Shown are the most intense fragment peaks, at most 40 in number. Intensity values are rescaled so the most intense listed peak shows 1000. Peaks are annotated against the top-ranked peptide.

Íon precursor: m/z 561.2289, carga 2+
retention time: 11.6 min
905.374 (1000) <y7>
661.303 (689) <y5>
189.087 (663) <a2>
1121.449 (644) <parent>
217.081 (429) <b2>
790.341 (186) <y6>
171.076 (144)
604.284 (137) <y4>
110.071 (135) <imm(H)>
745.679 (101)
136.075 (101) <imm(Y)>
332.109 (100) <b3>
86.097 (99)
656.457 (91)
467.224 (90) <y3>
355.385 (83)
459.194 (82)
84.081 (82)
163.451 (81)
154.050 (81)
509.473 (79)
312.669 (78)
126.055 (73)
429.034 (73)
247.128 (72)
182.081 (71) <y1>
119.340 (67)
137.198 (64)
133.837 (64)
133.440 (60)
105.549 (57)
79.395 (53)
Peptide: SEDEGHREY - 99%
PTMs: none
Elemental formula: C45H64N14O20
Backbone bonds with an ion: 6 of 8
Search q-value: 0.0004
Protein's organism: Homo sapiens

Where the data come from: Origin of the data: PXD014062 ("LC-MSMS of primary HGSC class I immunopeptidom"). The sample material stems from Homo sapiens. Conditions of this sample: material: ovarian tumor tissue; clinical group: high-grade serous ovarian carcinoma; extract: MHC class I immunoprecipitated peptides (W6/32). Which protease was used? None; the peptides were measured undigested. Instrument = Q Exactive HF.